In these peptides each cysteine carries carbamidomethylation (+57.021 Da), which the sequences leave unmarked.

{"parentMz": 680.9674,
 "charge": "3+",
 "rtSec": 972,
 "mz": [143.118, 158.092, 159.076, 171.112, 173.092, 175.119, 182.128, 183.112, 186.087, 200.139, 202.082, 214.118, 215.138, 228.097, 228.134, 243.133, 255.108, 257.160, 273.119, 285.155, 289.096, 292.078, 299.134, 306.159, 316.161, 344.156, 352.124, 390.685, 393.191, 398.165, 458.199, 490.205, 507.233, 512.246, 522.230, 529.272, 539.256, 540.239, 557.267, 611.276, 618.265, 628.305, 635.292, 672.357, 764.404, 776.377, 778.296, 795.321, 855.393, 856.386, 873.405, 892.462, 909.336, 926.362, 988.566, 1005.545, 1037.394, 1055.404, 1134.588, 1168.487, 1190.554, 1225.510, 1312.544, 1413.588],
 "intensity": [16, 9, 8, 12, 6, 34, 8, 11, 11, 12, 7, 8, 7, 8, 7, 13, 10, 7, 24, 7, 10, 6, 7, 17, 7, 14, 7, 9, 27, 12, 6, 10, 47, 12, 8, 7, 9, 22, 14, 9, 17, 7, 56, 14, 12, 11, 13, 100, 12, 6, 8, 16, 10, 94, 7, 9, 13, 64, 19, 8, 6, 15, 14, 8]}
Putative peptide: ASNAGGVATSGLEMCQNSMR [confident, 99%]
PTMs: only the fixed ones; Calculated monoisotopic mass: 2039.8823 Da; Explained intensity: 82%; Backbone bonds with an ion: 17 of 19; From protein: Glutamate dehydrogenase (Cthe_0374, A3DCD3); Location: 368-387; Organism: Acetivibrio thermocellus; Neutral mass: 2039.880 Da; Order not fixed by the main ion series: A1-S2
Fragment assignments: 795.321 = y6, 926.362 = y7, 1055.404 = y8, 635.292 = y5, 507.233 = y4, 175.119 = y1, 393.191 = y3, 273.119 = b3, 540.239 = b7-NH3, 306.159 = y2, 618.265 = y5-NH3, 143.118 = internal-VA-CO, 1225.510 = y10, 344.156 = b4, 1312.544 = y11, 557.267 = b7, 778.296 = y6-NH3, 243.133 = internal-LE, 1037.394 = y8-H2O, 171.112 = internal-VA, 398.165 = y6^2, 855.393 = b11-H2O, 186.087 = internal-NA, 255.108 = b3-H2O, 490.205 = y4-NH3, 289.096 = internal-CQ, 909.336 = y7-NH3, 158.092 = y1-NH3, 611.276 = b8-NH3, 539.256 = b7-H2O, 159.076 = b2, 1168.487 = y9, 214.118 = internal-GGV, 1413.588 = y12, 873.405 = b11, 628.305 = b8, 529.272 = a7, 285.155 = internal-AGGV, 228.134 = internal-GVA, 202.082 = internal-SN, 215.138 = internal-LE-CO, 316.161 = a4, 292.078 = internal-MC, 173.092 = internal-AT, 856.386 = b11-NH3, 458.199 = b6

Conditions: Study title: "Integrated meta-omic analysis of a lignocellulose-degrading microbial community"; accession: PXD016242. Sample details: organism: SEM1b microbial consortium (Ruminiclostridium thermocellum, Coprothermobacter proteolyticus, Methanothermobacter thermautotrophicus and others); material: cells from culture; medium: spruce cellulose medium; time: 18 h. The peptides result from digestion with trypsin. These are HCD spectra acquired on Q Exactive.